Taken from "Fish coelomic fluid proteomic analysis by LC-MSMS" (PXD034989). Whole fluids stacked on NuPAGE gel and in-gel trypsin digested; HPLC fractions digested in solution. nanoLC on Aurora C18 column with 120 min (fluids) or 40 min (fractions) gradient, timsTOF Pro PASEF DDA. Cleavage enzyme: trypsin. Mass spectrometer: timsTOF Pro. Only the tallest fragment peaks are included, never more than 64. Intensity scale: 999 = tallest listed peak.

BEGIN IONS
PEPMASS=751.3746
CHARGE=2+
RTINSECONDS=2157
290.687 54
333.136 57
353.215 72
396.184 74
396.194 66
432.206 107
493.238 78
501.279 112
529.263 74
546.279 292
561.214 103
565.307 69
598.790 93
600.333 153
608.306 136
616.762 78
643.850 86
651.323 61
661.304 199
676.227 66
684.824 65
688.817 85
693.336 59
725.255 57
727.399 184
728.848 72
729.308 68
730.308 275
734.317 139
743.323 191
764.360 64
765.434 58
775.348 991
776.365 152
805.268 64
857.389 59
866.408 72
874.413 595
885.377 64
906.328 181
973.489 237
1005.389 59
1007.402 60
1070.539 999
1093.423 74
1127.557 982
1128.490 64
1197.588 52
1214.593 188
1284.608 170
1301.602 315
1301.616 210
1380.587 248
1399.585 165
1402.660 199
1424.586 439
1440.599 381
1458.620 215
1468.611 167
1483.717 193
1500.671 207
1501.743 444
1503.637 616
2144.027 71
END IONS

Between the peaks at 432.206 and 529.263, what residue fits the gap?
With a residue mass of 97.053, proline (P) matches the gap of 97.057.

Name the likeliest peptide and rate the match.
VTSSGPVVNDGQWR 99%

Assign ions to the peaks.
1070.539 y9, 775.348 y6, 1127.557 y10, 874.413 y7, 1501.743 prec, 546.279 y4, 973.489 y8, 1301.616 y12, 661.304 y5, 1402.660 y13, 1214.593 y11, 727.399 b8, 1284.608 y12-NH3, 432.206 b5, 598.790 y11-H2O^2+, 529.263 b6, 651.323 y12^2+, 693.336 y13-NH3^2+, 857.389 y7-NH3

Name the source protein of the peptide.
Growth arrest-specific protein 6 isoform X1 (LOC106593842, A0ABM3D6D9, Salmo salar), residues 357 to 370; number of other genes with the same peptide: 2.

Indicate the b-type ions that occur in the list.
b5, b6 and b8.